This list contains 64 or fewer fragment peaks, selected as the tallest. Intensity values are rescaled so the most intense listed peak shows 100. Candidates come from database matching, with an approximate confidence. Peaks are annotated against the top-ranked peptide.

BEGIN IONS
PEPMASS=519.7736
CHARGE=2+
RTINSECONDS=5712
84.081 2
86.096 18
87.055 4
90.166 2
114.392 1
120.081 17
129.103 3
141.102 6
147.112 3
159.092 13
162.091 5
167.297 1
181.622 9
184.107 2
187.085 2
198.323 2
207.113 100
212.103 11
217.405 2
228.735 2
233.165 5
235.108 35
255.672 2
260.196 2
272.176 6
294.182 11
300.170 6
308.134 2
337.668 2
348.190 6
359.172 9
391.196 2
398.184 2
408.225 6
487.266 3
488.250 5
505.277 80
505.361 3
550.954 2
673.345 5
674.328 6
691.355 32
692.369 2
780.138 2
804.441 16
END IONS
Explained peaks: 84.08 = imm K-NH3 | 86.10 = imm L/I | 87.06 = imm N | 120.08 = imm F | 129.10 = y1-H2O | 147.11 = y1 | 159.09 = imm W | 184.11 = PN-CO internal | 207.11 = a2 | 212.10 = PN internal | 235.11 = b2 | 272.18 = LW-CO internal | 294.18 = y2 | 300.17 = LW internal | 337.67 = y5-NH3 2+ | 348.19 = b3 | 359.17 = PNF internal | 391.20 = y3-NH3 | 398.18 = WPN internal | 408.23 = y3 | 487.27 = y4-H2O | 488.25 = y4-NH3 | 505.28 = y4 | 674.33 = y5-NH3 | 691.36 = y5 | 804.44 = y6
Possible sequences:
1. SFLWPNFK: 0.99
Modifications: none
Elemental formula: C53H71N11O11
Explained intensity: 88%
Cleavages seen: 6 of 7
Neutral mass: 1037.533 Da
Order not shown by the fragments: S1-F2

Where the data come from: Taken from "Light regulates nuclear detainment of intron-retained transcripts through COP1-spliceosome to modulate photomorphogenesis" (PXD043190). Taxon: Arabidopsis thaliana. Recorded for this sample: genotype: DCS2 overexpression (YFP tag); treatment: immunoprecipitation bait DCS2 (YFP tag). The peptides come from proteins digested with trypsin. The fragmentation method was HCD, and the measurements were made on Orbitrap Fusion.